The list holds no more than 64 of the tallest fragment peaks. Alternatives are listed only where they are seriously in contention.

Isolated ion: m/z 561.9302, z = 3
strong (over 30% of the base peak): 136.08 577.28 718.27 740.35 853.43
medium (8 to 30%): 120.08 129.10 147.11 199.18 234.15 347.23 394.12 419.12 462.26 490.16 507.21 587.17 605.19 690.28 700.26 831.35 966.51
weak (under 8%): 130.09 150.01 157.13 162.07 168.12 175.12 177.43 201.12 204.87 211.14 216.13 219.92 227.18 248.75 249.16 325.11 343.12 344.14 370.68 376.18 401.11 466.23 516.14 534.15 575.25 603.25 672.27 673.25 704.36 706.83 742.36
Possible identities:
1. DN(deam)GMDALIIYDDLSK (95%)
Chemical formula: C72H114N16O28S; From protein: ATP synthase subunit alpha (atpA, A1B8N8); Precursor neutral mass: 1682.769 Da; Order taken from the database: D1-M4
What each peak is:
y6 740.35
y7 853.43
Y immonium 136.08
b7 718.27
y5 577.28
int YDD 394.12
b6 605.19
y2 234.15
y4 462.26
b6-H2O 587.17
int IYDD 507.21
y1-H2O 129.10
y1 147.11
int LI-CO 199.18
y8 966.51
a7 690.28
b4 419.12
b7-H2O 700.26
y3 347.23
b8 831.35
b5-H2O 516.14
b5 534.15
int DDL 344.14
y2-H2O 216.13
y1-NH3 130.09
b4-H2O 401.11
y6^2 370.68
int LS 201.12
int LI 227.18

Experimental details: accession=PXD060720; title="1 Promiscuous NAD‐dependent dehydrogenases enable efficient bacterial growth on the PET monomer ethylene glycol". Sample species: Paracoccus denitrificans SD1. Experimental condition: material: cells. Proteins were cut into peptides with trypsin. MS/MS on Orbitrap Exploris 480, fragmentation by HCD.